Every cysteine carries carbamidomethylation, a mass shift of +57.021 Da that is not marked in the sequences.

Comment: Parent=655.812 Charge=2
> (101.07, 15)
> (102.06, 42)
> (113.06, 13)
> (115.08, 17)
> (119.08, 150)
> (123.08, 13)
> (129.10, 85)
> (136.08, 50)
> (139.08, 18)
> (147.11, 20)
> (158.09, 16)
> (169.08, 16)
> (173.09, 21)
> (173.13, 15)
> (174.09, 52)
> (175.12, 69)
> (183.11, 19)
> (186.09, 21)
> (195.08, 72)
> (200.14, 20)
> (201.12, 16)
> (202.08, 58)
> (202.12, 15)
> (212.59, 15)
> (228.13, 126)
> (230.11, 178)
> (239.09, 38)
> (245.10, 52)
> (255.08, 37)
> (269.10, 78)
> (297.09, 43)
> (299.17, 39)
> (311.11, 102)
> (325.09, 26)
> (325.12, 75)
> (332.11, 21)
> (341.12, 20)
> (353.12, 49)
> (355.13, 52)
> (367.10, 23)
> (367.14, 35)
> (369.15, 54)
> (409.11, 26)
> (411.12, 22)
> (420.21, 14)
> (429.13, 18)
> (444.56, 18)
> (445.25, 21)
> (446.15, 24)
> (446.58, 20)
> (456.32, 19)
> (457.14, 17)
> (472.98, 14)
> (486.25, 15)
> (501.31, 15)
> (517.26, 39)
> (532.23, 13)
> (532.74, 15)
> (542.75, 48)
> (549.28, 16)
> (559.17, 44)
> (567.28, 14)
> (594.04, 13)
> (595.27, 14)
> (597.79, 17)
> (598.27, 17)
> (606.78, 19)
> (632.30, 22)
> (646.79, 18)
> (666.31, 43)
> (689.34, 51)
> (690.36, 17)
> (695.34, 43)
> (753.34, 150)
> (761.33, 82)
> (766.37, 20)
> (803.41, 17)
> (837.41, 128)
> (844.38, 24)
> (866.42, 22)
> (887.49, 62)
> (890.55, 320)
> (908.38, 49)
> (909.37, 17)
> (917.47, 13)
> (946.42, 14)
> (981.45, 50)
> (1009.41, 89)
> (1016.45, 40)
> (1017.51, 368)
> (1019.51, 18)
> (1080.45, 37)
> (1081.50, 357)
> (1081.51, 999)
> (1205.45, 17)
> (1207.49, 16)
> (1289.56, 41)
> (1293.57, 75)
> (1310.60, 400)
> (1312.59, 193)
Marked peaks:
- y10, 1081.51
- p, 1310.60
- y10-CH4SO, 1017.51
- b2, 230.11
- y8, 837.41
- y1, 175.12
- Y immonium, 136.08
- y6, 695.34
- a3, 299.17
- y7, 766.37
- p-H2O^2, 646.79
- b6-H2O, 598.27
- y1-NH3, 158.09
- y5-H2O, 549.28
- y10-NH3^2, 532.74
- a2, 202.12
- Q immonium, 101.07
- y5, 567.28
Putative peptide: TQPM[Oxidation]AAQAASYR 99%
Modified residues: oxidation on M4 | Chemical formula: C54H87N17O19S | Calculated mass: 1309.6085 Da | Explained intensity: 39% | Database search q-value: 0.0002 | Protein: RNA-binding protein 14 (Rbm14, Q8C2Q3) | Position in protein: 263-274 | Protein's organism: Mus musculus | Measured neutral mass: 1309.609 Da | Order not shown by the fragments: T1-Q2, P3-M4, A8-Y11

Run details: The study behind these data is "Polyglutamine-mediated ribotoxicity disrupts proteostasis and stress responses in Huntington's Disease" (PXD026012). The study's record names Homo sapiens and Mus musculus. Sample details: method: HCD, Orbitrap MS/MS peak list (MaxQuant). Digest: trypsin. Where isotope peaks gave a fragment's charge, it was converted to its singly charged m/z.